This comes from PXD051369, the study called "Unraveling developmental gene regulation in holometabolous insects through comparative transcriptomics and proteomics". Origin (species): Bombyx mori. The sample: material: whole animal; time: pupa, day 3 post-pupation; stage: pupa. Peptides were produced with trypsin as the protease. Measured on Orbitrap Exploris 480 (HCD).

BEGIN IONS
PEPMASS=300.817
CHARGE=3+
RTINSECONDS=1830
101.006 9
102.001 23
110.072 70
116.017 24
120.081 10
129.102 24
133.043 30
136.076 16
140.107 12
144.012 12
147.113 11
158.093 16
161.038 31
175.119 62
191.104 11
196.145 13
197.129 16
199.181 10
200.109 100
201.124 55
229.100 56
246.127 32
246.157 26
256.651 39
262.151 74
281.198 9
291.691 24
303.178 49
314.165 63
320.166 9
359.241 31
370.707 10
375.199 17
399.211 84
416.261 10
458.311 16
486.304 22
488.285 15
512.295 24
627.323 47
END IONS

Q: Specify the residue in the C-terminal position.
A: Arginine, symbol R.

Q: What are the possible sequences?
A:
  C[Carbamidomethyl]IDLHSR	very strong, 99%

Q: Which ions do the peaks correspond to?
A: 110.072 [imm(H)]; 133.043 [a1]; 158.093 [y1-17]; 175.119 [y1]; 191.104 [y3-18(2+)]; 200.109 [y3(2+)]; 246.127 [a2]; 256.651 [y4(2+)]; 262.151 [y2]; 314.165 [y5(2+)]; 370.707 [y6(2+)]; 399.211 [y3]; 512.295 [y4]; 627.323 [y5]

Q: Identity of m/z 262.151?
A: The identity of the m/z 262.151 peak is y2: the last 2 residues (SR), charge 1+.